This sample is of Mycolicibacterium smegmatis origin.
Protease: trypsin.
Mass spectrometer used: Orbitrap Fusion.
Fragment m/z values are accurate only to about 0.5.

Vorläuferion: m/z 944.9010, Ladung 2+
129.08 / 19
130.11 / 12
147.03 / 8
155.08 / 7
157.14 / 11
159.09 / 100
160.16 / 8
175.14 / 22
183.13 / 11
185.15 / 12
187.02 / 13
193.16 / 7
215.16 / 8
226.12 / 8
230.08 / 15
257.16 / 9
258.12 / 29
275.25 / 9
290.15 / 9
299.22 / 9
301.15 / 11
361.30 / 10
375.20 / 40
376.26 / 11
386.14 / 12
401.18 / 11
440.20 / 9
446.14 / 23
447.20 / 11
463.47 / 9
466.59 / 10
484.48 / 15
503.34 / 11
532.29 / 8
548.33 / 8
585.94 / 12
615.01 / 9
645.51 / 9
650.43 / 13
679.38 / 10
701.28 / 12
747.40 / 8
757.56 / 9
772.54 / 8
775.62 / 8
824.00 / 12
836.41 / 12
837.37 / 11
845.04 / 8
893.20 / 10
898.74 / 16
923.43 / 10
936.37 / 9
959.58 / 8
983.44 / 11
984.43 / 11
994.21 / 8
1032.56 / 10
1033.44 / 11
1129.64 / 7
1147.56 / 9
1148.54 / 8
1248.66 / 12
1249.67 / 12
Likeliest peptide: GMWAMTDLM[Oxidation]ADM[Oxidation]VEQK [95%]
PTMs: oxidation on M9 and oxidation on M12
Precursor error: -0.0 ppm
Share of listed intensity explained: 31%
Bond coverage: 8 of 15
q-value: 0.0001
Source protein: Malate synthase G (glcB, I7FMS9)
Observed mass: 1887.787 Da
Interpreted peaks:
ion	m/z
imm. W	159.09
b3	375.20
b4	446.14
y5	650.43
y7	836.41
y4	503.34
b3 isotope	376.26
y8	983.44
y2-18	257.16
y2	275.25
y6-18	747.40
y1	147.03